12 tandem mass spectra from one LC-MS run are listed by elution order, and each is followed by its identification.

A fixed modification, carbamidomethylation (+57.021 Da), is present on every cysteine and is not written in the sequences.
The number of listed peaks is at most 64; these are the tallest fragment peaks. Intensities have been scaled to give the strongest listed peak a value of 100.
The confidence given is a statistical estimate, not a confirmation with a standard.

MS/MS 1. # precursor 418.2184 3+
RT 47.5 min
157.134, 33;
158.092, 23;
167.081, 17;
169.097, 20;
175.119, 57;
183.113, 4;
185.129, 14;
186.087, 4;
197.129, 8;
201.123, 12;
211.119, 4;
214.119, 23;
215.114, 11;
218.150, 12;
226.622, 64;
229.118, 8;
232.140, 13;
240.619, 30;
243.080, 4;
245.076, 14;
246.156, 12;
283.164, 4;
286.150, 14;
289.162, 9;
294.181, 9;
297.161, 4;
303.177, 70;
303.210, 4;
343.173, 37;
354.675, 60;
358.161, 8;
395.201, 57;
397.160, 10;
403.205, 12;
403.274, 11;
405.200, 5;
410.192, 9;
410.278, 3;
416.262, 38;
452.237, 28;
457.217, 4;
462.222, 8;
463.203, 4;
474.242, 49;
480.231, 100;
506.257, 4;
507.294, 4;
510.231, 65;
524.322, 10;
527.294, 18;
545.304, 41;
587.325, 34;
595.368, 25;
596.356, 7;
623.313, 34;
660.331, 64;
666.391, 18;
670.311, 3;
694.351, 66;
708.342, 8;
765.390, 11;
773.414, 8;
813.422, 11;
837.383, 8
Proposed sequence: ARDHLDELAGR (near certain)
Source protein: 2`,3`-cyclic-nucleotide 2`-phosphodiesterase, putative (SPO3542, Q5LMM1)
Species: Ruegeria pomeroyi
Precursor neutral mass: 1251.633 Da
Fragment ions: 157.134 [internal-LA-CO]; 158.092 [y1-NH3]; 175.119 [y1]; 185.129 [internal-LA]; 201.123 [internal-LD-CO]; 211.119 [b2-NH3]; 215.114 [y2-NH3]; 229.118 [internal-LD]; 232.140 [y2]; 240.619 [b4^2]; 245.076 [internal-DE]; 286.150 [y3-NH3]; 297.161 [b5^2]; 303.177 [y3]; 343.173 [b3]; 354.675 [b6^2]; 358.161 [internal-LDE]; 410.192 [b7-H2O^2]; 416.262 [y4]; 452.237 [a4]; 462.222 [b4-H2O]; 463.203 [b4-NH3]; 480.231 [b4]; 527.294 [y5-H2O]; 545.304 [y5]; 660.331 [y6]; 708.342 [b6]; 773.414 [y7]; 837.383 [b7]
Likely co-fragmented peptide: KPALNAAIANNR (3+, m/z 418.24): 289.162 [y2]; 403.205 [y3]; 410.278 [b4]; 474.242 [y4]; 524.322 [b5]; 587.325 [y5]; 666.391 [b7]

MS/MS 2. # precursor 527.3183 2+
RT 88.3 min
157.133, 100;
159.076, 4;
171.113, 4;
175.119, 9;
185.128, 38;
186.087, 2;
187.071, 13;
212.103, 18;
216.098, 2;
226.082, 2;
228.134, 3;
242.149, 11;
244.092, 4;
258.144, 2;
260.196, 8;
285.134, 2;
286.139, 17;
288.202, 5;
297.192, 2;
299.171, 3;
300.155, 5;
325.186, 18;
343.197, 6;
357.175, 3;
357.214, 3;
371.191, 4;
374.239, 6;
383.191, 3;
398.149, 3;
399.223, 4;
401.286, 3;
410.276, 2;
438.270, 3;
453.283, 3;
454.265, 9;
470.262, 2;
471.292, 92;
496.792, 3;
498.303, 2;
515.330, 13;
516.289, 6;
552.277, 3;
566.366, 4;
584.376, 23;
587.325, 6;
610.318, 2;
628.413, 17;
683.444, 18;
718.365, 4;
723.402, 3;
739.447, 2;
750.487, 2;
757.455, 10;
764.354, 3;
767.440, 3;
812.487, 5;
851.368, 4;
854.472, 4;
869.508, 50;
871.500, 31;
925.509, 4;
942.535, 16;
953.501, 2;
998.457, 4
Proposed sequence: ALGEVLPNLK (near certain)
Source protein: Glyceraldehyde-3-phosphate dehydrogenase, type I (gap-3, Q5LRD1)
Species: Ruegeria pomeroyi
Precursor neutral mass: 1052.622 Da
Fragment ions: 157.133 [a2]; 159.076 [internal-GE-CO]; 171.113 [internal-LG]; 185.128 [b2]; 187.071 [internal-GE]; 212.103 [internal-PN]; 228.134 [internal-NL]; 242.149 [b3]; 260.196 [y2]; 286.139 [internal-GEV]; 300.155 [internal-LGE]; 325.186 [internal-LPN]; 343.197 [a4]; 357.214 [y3-NH3]; 371.191 [b4]; 374.239 [y3]; 399.223 [internal-LGEV]; 438.270 [internal-LPNL]; 453.283 [y4-H2O]; 454.265 [y4-NH3]; 470.262 [b5]; 471.292 [y4]; 584.376 [y5]; 683.444 [y6]; 812.487 [y7]; 869.508 [y8]
Likely co-fragmented peptide: LAGGKPLLLMAGGQVR (3+, m/z 527.65): 175.119 [y1]; 299.171 [b4]; 516.289 [y5]; 587.325 [y6]; 718.365 [y7]; 750.487 [b8]

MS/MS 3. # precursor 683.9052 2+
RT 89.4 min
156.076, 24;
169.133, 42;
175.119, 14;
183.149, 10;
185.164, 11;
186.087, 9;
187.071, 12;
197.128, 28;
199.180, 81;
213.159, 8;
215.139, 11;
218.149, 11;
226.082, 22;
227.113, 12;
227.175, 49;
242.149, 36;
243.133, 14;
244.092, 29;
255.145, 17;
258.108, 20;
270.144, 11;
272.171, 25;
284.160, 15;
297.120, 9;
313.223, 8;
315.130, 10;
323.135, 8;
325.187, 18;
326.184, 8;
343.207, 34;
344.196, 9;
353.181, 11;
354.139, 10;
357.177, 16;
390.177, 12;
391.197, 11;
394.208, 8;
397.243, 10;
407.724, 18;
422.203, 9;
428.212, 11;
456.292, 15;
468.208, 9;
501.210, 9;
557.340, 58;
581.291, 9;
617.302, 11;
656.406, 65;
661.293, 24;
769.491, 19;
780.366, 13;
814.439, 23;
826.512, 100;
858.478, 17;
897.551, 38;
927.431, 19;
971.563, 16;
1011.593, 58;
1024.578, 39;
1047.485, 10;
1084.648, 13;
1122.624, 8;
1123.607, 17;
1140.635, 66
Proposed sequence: ILENAGLVTIAPR (near certain)
Source protein: Transcriptional regulator, GntR family (SPO2543, Q5LQE7)
Species: Ruegeria pomeroyi
Precursor neutral mass: 1365.796 Da
Fragment ions: 175.119 [y1]; 185.164 [internal-LV-CO]; 186.087 [internal-NA]; 197.128 [internal-TI-H2O]; 199.180 [a2]; 213.159 [internal-LV]; 215.139 [internal-TI]; 226.082 [internal-EN-H2O]; 227.175 [b2]; 242.149 [internal-AGL]; 243.133 [internal-LE]; 244.092 [internal-EN]; 255.145 [y2-NH3]; 272.171 [y2]; 297.120 [internal-ENA-H2O]; 315.130 [internal-ENA]; 326.184 [y3-NH3]; 343.207 [y3]; 357.177 [internal-LEN]; 428.212 [internal-LENA]; 456.292 [y4]; 557.340 [y5]; 581.291 [b6-NH3]; 656.406 [y6]; 769.491 [y7]; 826.512 [y8]; 897.551 [y9]; 1011.593 [y10]; 1122.624 [y11-H2O]; 1123.607 [y11-NH3]; 1140.635 [y11]

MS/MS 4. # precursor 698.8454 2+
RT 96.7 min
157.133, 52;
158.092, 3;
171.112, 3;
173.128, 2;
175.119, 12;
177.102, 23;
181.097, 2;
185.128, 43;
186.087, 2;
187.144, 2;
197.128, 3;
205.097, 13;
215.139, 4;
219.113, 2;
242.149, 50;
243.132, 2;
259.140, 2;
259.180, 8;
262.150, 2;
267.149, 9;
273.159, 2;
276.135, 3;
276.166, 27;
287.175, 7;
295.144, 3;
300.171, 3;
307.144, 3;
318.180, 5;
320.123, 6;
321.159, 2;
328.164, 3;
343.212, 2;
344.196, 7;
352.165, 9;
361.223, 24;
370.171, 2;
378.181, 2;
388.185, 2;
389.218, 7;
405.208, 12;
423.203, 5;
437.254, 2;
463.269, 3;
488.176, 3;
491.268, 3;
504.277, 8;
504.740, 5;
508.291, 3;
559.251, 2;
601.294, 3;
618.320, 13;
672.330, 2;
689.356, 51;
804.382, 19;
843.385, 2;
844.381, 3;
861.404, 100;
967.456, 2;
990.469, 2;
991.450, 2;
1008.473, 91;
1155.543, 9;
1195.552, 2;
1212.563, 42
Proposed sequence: ALGFFGDANVETR (near certain)
Source protein: Outer membrane protein assembly factor BamA (bamA, Q5LSU6)
Species: Ruegeria pomeroyi
Precursor neutral mass: 1395.676 Da
Fragment ions: 157.133 [a2]; 158.092 [y1-NH3]; 171.112 [internal-LG]; 175.119 [y1]; 177.102 [internal-GF-CO]; 185.128 [b2]; 186.087 [internal-AN]; 205.097 [internal-GF]; 242.149 [b3]; 259.140 [y2-NH3]; 267.149 [internal-FF-CO]; 276.166 [y2]; 295.144 [internal-FF]; 318.180 [internal-LGF]; 320.123 [internal-FGD]; 352.165 [internal-GFF]; 361.223 [a4]; 388.185 [y3-NH3]; 389.218 [b4]; 405.208 [y3]; 504.277 [y4]; 504.740 [y9^2]; 601.294 [y5-NH3]; 618.320 [y5]; 672.330 [y6-NH3]; 689.356 [y6]; 804.382 [y7]; 844.381 [y8-NH3]; 861.404 [y8]; 990.469 [y9-H2O]; 991.450 [y9-NH3]; 1008.473 [y9]; 1155.543 [y10]; 1212.563 [y11]

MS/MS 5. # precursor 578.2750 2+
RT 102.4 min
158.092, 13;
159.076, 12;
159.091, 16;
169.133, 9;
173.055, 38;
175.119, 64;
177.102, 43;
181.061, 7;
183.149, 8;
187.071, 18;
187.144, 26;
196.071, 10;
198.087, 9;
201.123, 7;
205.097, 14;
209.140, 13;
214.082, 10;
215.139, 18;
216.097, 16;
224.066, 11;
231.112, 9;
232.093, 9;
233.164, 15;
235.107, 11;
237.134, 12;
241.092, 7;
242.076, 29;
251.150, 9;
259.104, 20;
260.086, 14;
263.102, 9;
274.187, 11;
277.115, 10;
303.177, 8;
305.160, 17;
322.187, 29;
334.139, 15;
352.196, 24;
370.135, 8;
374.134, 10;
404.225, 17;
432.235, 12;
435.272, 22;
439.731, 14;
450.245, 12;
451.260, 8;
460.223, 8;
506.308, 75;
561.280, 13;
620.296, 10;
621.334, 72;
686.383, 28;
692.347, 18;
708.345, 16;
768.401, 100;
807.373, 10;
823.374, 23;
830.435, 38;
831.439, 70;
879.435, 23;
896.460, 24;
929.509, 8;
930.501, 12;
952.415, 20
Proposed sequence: DGSQFDALFR (near certain)
Source protein: Metallo-beta-lactamase family protein (SPO1030, Q5LUM3)
Species: Ruegeria pomeroyi
Precursor neutral mass: 1154.535 Da
Fragment ions: 158.092 [y1-NH3]; 159.076 [internal-DA-CO]; 173.055 [b2]; 175.119 [y1]; 187.071 [internal-DA]; 198.087 [internal-SQ-H2O]; 216.097 [internal-SQ]; 232.093 [a3]; 235.107 [internal-FD-CO]; 242.076 [b3-H2O]; 260.086 [b3]; 263.102 [internal-FD]; 305.160 [y2-NH3]; 322.187 [y2]; 334.139 [internal-FDA]; 370.135 [b4-H2O]; 435.272 [y3]; 439.731 [y7-H2O^2]; 506.308 [y4]; 621.334 [y5]; 768.401 [y6]; 879.435 [y7-NH3]; 896.460 [y7]

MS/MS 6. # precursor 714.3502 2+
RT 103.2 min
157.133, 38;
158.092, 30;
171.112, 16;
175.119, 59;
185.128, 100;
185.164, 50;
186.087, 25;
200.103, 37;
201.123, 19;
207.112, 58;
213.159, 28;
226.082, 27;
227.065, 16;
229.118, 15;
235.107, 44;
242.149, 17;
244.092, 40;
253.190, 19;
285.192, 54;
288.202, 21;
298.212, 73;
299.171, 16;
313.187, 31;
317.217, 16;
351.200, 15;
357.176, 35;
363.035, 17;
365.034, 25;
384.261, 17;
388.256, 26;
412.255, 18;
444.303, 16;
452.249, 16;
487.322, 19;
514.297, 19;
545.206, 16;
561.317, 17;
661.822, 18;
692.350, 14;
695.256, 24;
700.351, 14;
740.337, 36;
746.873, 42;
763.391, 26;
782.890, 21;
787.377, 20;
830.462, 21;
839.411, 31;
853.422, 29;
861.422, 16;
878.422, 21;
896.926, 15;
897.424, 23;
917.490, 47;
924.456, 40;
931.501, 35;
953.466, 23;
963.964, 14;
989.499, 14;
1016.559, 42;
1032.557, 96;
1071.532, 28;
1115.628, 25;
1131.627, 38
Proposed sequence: QDLFALCQTGFK (very likely)
Source protein: Methyltransferase FkbM domain-containing protein (SPO1725, Q5LSP0)
Species: Ruegeria pomeroyi
Precursor neutral mass: 1426.686 Da
Fragment ions: 226.082 [b2-H2O]; 227.065 [b2-NH3]; 244.092 [b2]; 351.200 [y3]; 357.176 [b3]; 452.249 [y4]; 740.337 [y6]; 853.422 [y7]; 924.456 [y8]; 1071.532 [y9]
Likely co-fragmented peptide: LALVTTDEVVAAVK (2+, m/z 714.91): 185.128 [b2]; 298.212 [b3]; 317.217 [y3]; 388.256 [y4]; 487.322 [y5]; 830.462 [y8]; 931.501 [y9]; 1032.557 [y10]; 1131.627 [y11]

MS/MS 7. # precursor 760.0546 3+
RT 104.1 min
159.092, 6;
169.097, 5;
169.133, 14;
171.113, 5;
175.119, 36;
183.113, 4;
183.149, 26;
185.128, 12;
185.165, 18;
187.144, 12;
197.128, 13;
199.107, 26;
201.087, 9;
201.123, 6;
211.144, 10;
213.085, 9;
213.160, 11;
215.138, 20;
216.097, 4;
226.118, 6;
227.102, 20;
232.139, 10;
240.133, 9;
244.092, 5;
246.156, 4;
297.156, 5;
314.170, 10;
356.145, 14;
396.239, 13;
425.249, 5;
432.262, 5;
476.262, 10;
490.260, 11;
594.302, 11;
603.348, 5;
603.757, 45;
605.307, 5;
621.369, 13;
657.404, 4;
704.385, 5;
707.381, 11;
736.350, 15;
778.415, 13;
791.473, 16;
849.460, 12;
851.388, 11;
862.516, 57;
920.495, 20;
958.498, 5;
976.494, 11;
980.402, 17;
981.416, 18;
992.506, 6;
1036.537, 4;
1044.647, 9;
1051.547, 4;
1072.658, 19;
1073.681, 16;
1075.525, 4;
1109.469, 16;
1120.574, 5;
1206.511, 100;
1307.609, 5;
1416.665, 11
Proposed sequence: KPQAPVIGAPIPEEDMEMLGR (near certain)
Source protein: Phospholipid/glycerol acyltransferase domain-containing protein (SPO0716, Q5LVI5)
Species: Ruegeria pomeroyi
Precursor neutral mass: 2277.142 Da
Fragment ions: 169.097 [b3-NH3^2]; 169.133 [internal-PV-CO]; 171.113 [internal-IG]; 175.119 [y1]; 183.149 [internal-PI-CO]; 185.165 [internal-VI-CO]; 197.128 [internal-PV]; 199.107 [internal-PE-CO]; 211.144 [internal-PI]; 213.160 [internal-VI]; 226.118 [internal-PQ]; 227.102 [internal-PE]; 232.139 [y2]; 297.156 [internal-PQA]; 356.145 [internal-PEE]; 396.239 [b8^2]; 425.249 [b4]; 476.262 [y4]; 603.757 [y10^2]; 605.307 [y5]; 621.369 [b6]; 736.350 [y6]; 791.473 [b8]; 851.388 [y7]; 862.516 [b9]; 980.402 [y8]; 1044.647 [a11]; 1072.658 [b11]; 1075.525 [y20^2]; 1109.469 [y9]; 1206.511 [y10]; 1416.665 [y12]

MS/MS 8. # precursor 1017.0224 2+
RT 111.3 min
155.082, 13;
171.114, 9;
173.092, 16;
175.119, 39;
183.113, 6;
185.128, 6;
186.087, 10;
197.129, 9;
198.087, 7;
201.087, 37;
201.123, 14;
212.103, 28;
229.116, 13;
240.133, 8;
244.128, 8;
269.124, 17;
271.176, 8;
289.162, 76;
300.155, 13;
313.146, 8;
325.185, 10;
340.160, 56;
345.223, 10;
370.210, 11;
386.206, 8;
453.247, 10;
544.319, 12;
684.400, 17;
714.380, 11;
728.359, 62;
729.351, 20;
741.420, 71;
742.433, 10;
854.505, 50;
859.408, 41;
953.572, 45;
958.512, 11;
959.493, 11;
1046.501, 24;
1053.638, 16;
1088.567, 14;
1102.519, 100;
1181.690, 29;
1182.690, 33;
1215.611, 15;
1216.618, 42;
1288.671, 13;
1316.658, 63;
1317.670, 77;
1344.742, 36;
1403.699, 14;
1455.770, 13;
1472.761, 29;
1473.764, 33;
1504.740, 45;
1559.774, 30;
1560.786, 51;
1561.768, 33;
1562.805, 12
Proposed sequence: EYGPNQYEVVIGPEIGLR (very likely)
Source protein: Glutamine synthetase family protein (SPO1825, Q5LSE3)
Species: Ruegeria pomeroyi
Precursor neutral mass: 2032.030 Da
Fragment ions: 175.119 [y1]; 269.124 [internal-GPN]; 271.176 [y2-NH3]; 300.155 [internal-EIG]; 340.160 [internal-PNQ]; 345.223 [y3]; 684.400 [y6]; 741.420 [y7]; 854.505 [y8]; 953.572 [y9]; 1181.690 [y11]; 1182.690 [y11 13C]; 1344.742 [y12]; 1455.770 [y13-NH3]
Likely co-fragmented peptide: TAGGALSGVTIGSVMPNLDGGR (2+, m/z 1015.52): 173.092 [b2]; 289.162 [y3]; 714.380 [b9]; 859.408 [y8]; 1102.519 [y11]; 1215.611 [y12]; 1316.658 [y13]; 1559.774 [y16]

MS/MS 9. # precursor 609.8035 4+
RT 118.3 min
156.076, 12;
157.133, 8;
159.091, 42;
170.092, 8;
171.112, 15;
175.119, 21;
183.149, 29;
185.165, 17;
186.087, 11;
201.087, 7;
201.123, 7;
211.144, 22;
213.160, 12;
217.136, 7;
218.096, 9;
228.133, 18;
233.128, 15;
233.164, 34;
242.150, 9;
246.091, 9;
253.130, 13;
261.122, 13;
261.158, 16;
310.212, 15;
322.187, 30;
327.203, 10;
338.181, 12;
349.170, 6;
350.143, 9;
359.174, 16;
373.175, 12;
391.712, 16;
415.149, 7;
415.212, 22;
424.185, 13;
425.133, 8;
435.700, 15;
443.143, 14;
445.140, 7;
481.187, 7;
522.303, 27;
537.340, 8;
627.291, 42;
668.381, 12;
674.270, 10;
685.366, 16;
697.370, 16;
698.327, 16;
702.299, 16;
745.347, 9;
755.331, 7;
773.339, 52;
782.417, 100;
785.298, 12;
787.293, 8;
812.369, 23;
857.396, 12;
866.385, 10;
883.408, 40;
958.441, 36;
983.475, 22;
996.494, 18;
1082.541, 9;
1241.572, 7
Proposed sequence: VTHFCGAPIVLNMLANAPDHMK (near certain)
Source protein: 3-methylmercaptopropionyl-CoA ligase (SPO0677, Q5LVM3)
Species: Ruegeria pomeroyi
Precursor neutral mass: 2435.185 Da
Fragment ions: 201.123 [b2]; 261.122 [y2-NH3]; 310.212 [internal-PIV]; 327.203 [internal-VLN]; 338.181 [b3]; 350.143 [internal-PDH]; 359.174 [internal-LNM]; 415.212 [y3]; 435.700 [b8^2]; 481.187 [internal-PDHM]; 537.340 [internal-PIVLN]; 627.291 [y5]; 668.381 [internal-PIVLNM]; 698.327 [y6]; 702.299 [b6]; 745.347 [a7]; 755.331 [b7-H2O]; 773.339 [b7]; 812.369 [y7]; 866.385 [y8-NH3]; 883.408 [y8]; 983.475 [b9]; 996.494 [y9]; 1082.541 [b10]; 1241.572 [y11]

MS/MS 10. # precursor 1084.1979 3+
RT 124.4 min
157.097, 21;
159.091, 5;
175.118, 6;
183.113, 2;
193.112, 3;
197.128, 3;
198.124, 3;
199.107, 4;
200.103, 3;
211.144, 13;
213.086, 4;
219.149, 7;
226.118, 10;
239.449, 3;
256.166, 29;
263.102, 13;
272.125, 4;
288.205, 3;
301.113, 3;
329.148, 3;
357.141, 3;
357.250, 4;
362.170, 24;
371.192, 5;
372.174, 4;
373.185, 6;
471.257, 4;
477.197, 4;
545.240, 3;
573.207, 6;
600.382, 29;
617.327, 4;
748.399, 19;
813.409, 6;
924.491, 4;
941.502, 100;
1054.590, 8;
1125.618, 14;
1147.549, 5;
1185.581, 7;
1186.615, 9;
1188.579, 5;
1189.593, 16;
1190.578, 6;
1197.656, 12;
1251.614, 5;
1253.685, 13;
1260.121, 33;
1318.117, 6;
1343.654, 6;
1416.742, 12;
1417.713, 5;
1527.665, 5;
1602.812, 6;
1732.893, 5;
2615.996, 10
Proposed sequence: GVVFDVDPQFANTEEWYQAIPEDSRPLK (very likely)
Source protein: Heat shock protein HspQ (SPO3412, Q5LN00)
Species: Ruegeria pomeroyi
Precursor neutral mass: 3249.572 Da
Fragment ions: 157.097 [b2]; 159.091 [immonium W]; 198.124 [internal-PQ-CO]; 200.103 [internal-QA]; 211.144 [internal-IP]; 213.086 [internal-DP]; 226.118 [internal-PQ]; 256.166 [b3]; 263.102 [internal-FD]; 357.250 [y3]; 362.170 [internal-VFD]; 373.185 [internal-PQF]; 471.257 [y8^2]; 477.197 [internal-FDVD]; 600.382 [y5]; 617.327 [b6]; 924.491 [y8-NH3]; 941.502 [y8]; 1054.590 [y9]; 1125.618 [y10]; 1147.549 [y19^2]; 1251.614 [y21-NH3^2]; 1253.685 [y11]; 1260.121 [y21^2]; 1416.742 [y12]; 1602.812 [y13]

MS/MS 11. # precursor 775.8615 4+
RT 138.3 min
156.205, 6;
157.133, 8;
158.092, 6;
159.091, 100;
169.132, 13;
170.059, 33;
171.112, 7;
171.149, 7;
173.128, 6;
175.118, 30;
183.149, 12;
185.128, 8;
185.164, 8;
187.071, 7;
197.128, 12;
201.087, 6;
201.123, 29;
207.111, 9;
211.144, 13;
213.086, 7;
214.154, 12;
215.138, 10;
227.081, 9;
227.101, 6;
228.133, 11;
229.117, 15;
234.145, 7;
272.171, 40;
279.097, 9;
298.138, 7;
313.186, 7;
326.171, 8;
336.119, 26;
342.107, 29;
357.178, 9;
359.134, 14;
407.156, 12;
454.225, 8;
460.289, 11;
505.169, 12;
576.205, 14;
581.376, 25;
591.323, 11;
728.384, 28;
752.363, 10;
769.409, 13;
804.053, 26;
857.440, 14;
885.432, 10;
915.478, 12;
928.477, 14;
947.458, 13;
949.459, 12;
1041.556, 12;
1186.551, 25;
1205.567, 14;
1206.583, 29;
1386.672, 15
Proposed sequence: WGDYAVGETIDHVDGVTVEEAEHMLATR (very likely)
Source protein: Uncharacterized protein (SPO0355, Q5LXD5)
Species: Ruegeria pomeroyi
Precursor neutral mass: 3099.417 Da
Fragment ions: 158.092 [y1-NH3]; 159.091 [immonium W]; 175.118 [y1]; 228.133 [internal-AVG]; 336.119 [internal-GDY]; 357.178 [internal-AVGE]; 359.134 [b3]; 407.156 [internal-GDYA]; 460.289 [y4]; 591.323 [y5]; 728.384 [y6]; 857.440 [y7]; 928.477 [y8]; 947.458 [y17^2]; 1186.551 [y10]; 1386.672 [y12]

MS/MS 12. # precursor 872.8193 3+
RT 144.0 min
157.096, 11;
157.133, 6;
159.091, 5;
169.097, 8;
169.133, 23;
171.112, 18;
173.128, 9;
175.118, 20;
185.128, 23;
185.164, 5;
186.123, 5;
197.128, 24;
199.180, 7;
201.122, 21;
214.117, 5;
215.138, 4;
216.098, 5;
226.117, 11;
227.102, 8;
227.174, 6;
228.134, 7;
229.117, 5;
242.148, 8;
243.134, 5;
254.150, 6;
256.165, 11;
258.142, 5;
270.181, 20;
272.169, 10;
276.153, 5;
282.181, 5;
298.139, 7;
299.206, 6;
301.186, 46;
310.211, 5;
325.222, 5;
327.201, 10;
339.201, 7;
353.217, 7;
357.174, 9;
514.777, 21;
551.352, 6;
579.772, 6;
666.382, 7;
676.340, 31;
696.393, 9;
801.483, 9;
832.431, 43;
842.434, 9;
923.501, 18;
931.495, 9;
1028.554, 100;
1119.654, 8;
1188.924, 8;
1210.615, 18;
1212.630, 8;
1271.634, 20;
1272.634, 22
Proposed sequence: GVAPALTELAPVILGADPVGVGALMER (very likely)
Source protein: Mandelate racemase/muconate lactonizing enzyme (SPO1595, Q5LT19)
Species: Ruegeria pomeroyi
Precursor neutral mass: 2615.436 Da
Fragment ions: 157.096 [b2]; 175.118 [y1]; 214.117 [internal-GVG]; 228.134 [b3]; 242.148 [internal-LGA]; 254.150 [internal-PVG]; 256.165 [internal-VGV]; 282.181 [internal-PAL]; 310.211 [internal-PVI]; 339.201 [internal-VAPA]; 353.217 [internal-APAL]; 357.174 [internal-LGAD]; 514.777 [y10^2]; 551.352 [internal-PVILGA]; 676.340 [y6]; 832.431 [y8]; 923.501 [b10]; 931.495 [y9]; 1028.554 [y10]; 1119.654 [b12]; 1271.634 [y13]; 1272.634 [y13 13C]

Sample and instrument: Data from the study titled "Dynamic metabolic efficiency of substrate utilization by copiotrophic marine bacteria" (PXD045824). Organisms in this study: Alteromonas macleodii and Ruegeria pomeroyi DSS-3. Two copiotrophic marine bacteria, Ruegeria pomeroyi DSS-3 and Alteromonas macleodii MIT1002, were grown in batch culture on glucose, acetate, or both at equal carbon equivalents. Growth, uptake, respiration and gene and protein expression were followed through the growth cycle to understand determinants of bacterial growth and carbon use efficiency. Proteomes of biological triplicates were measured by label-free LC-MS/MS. Sample conditions: strain: DSS-3; material: cells; medium: acetate. The sample was digested using trypsin. The instrument was Orbitrap Fusion.